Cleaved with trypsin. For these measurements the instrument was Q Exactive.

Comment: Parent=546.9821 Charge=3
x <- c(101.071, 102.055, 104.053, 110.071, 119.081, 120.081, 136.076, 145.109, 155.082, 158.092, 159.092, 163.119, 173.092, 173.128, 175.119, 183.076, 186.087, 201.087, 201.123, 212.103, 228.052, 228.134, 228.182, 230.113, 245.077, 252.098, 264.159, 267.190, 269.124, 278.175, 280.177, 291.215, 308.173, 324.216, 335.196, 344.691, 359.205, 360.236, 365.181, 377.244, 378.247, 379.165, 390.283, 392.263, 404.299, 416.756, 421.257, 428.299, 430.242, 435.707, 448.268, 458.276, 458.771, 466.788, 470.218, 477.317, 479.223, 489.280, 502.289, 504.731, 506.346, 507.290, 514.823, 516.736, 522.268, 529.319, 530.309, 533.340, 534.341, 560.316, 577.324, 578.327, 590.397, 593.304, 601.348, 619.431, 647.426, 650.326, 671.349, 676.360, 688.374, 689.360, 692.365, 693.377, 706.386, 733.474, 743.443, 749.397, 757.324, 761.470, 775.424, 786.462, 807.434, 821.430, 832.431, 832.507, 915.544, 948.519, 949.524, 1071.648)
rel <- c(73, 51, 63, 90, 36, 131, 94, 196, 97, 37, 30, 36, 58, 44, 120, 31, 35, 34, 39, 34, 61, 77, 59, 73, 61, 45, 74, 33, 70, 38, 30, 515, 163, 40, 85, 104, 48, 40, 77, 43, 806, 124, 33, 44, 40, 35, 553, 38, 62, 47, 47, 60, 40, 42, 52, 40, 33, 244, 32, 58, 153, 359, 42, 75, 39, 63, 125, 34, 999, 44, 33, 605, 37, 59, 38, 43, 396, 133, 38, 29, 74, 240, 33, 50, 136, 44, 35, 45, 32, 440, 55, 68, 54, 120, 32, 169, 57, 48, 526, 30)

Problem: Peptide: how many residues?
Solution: Its length is 12 residues.

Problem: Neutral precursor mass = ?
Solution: Using (m/z − 1.00728) × 3, the mass is 1637.924 Da.

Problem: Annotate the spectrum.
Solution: imm(Q) at 101.071, imm(E) at 102.055, imm(Y) at 136.076, cleaved tag at 145.109, internal AT-H2O at 155.082, internal NA-CO at 158.092, internal AT at 173.092, internal AE-H2O at 183.076, internal NA at 186.087, internal AE at 201.087, internal TQ-H2O at 212.103, internal LN at 228.134, internal TQ at 230.113, a1 at 280.177, y1 at 291.215, b1 at 308.173, y5-H2O²⁺ at 344.691, y2-H2O at 360.236, y2 at 378.247, b2 at 421.257, y3-H2O at 489.280, a3 at 506.346, y3 at 507.290, b3 at 534.341, y4-H2O at 560.316, y4 at 578.327, a4 at 619.431, b4 at 647.426, y5-H2O at 688.374, y5-NH3 at 689.360, y5 at 706.386, a5 at 733.474, b5 at 761.470, y6 at 807.434, b6 at 832.507, b7-H2O at 915.544

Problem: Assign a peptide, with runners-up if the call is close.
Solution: (itraq4)-YLILNATQAESK(itraq4)
Reliability: firm, 99%
Other candidates: n/a

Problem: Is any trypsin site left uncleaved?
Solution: The peptide contains none.